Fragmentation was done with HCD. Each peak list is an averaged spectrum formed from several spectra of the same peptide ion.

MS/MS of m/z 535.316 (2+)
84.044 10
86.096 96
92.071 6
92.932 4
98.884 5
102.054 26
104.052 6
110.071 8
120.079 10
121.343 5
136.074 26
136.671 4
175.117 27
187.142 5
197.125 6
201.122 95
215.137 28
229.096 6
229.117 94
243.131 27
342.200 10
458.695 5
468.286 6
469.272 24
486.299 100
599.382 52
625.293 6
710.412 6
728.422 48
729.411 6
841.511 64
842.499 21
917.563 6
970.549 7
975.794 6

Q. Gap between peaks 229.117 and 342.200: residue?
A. Delta = 113.083; match: leucine or isoleucine (L/I) (residue mass 113.084).

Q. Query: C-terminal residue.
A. Arginine, symbol R.

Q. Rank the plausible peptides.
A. VELEIPTIR
How sure: 0.99
Also possible: none in contention

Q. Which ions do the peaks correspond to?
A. 175.12 [y1] | 486.30 [y4] | 599.38 [y5] | 728.42 [y6] | 841.51 [y7] | 970.55 [y8] | 229.12 [b2] | 342.20 [b3] | 468.29 [y4-H2O] | 469.27 [y4-NH3] | 710.41 [y6-H2O] | 201.12 [a2] | 187.14 [int. TI-CO] | 197.13 [int. TI-H2O] | 215.14 [int. TI] | 243.13 [int. EL] | 84.04 [imm. E-H2O] | 86.10 [imm. L/I] | 102.05 [imm. E]

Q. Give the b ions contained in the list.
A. b2 and b3.

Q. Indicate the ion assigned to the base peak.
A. The ion at m/z 486.299 is y4, corresponding to the last 4 residues (PTIR), charge 1+.

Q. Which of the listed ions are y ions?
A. y1, y4, y5, y6, y7 and y8.

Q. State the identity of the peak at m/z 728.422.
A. It is y6 at m/z 728.422: the last 6 residues (EIPTIR), charge 1+.